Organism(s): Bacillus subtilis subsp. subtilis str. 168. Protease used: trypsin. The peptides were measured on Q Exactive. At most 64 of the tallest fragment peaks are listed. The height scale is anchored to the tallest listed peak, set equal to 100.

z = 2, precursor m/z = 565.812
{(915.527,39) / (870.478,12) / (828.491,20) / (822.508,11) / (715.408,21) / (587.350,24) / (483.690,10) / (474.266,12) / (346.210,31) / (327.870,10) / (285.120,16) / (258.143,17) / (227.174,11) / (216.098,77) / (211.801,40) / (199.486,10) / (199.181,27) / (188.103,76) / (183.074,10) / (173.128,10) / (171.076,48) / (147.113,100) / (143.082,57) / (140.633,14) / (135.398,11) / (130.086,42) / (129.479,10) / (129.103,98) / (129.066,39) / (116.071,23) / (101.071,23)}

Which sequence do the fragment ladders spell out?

In neutral form, the 2+ precursor at m/z 565.812 has a mass of 1129.609 Da.

y series, read from the C-terminus, starting from water plus a proton (19.018):
y1 147.113: +128.095 = K
y3 346.210: +199.097 = a mass that would fit A + Q
y4 474.266: +128.056 = Q
y5 587.350: +113.084 = L/I
y6 715.408: +128.058 = Q
y7 828.491: +113.083 = L/I
y8 915.527: +87.036 = S
Subtracting the last y ion from MH+: 215.09 = a mass that would fit N + T, or Q + S

Result: <215.09>SLQLQ<199.097>K, incomplete where a mass is shown. Each L may be isoleucine.

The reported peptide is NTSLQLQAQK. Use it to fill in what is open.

- NT: calculated 215.091, observed 215.09
- AQ: calculated 199.096, observed 199.097
Total: 1129.609 Da calculated, 1129.609 Da from the precursor.

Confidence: high, 99%
What each peak is: immonium Q at 101.071 | y(1)-18 at 129.103 | y(1)-17 at 130.086 | y(1) at 147.113 | a(2) at 188.103 | b(2) at 216.098 | y(2)-17 at 258.143 | b(3)-18 at 285.120 | y(3) at 346.210 | y(4) at 474.266 | y(5) at 587.350 | y(6) at 715.408 | y(7) at 828.491 | y(8) at 915.527